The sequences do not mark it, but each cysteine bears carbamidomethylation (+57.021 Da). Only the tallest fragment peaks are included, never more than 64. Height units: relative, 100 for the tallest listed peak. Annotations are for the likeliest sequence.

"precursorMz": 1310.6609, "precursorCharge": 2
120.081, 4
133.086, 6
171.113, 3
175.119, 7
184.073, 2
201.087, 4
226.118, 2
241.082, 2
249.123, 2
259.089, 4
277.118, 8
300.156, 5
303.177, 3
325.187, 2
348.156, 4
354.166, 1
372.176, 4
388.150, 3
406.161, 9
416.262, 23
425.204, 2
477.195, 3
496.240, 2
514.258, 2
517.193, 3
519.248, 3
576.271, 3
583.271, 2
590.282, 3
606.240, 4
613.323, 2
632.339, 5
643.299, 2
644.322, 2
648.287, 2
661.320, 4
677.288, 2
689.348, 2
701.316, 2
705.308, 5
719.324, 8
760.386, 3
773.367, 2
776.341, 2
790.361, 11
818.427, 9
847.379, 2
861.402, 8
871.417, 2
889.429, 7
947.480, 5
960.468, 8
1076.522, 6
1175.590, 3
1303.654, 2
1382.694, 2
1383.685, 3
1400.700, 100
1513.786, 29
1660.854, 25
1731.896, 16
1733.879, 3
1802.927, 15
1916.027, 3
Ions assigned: [(175.12, "y1 +R"), (303.18, "y2 +Q"), (416.26, "y3 +L"), (632.34, "y5 +TD"), (947.48, "y8 +ESV"), (1076.52, "y9 +E"), (1175.59, "y10 +V"), (1303.65, "y11 +Q"), (1400.70, "y12 +P"), (1513.79, "y13 +L"), (1660.85, "y14 +F"), (1731.90, "y15 +A"), (1802.93, "y16 +A"), (1916.03, "y17 +L"), (171.11, "b2 +VA"), (300.16, "b3 +E"), (576.27, "b5 +FE"), (705.31, "b6 +E"), (889.43, "b8 +LA"), (960.47, "b9 +A"), (514.26, "y4-NH3"), (1382.69, "y12-H2O"), (1383.69, "y12-NH3"), (871.42, "b8-H2O"), (201.09, "internal AE"), (226.12, "internal PQ"), (249.12, "internal EF-CO"), (277.12, "internal EF"), (325.19, "internal PQV"), (348.16, "internal AEF"), (354.17, "internal EEL-H2O"), (372.18, "internal EEL"), (388.15, "internal EFE-H2O"), (406.16, "internal EFE"), (477.20, "internal AEFE"), (519.25, "internal FEEL"), (583.27, "internal PQVEE"), (120.08, "Imm-F")]
Peptide matches:
* VAEFEELAAFLPQVEESVTDLQR	high
Molecular formula: C117H182N28O40 | Monoisotopic mass: 2619.3068 Da | Share of listed intensity explained: 79% | Cleavages seen: 17 of 22 | Neutral mass: 2619.307 Da

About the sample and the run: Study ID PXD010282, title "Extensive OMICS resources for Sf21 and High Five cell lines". Species listed for the study: Spodoptera frugiperda and Trichoplusia ni. Proteins were subjected to digestion with trypsin. Fragments with a clear isotope pattern were recalculated as singly charged ions.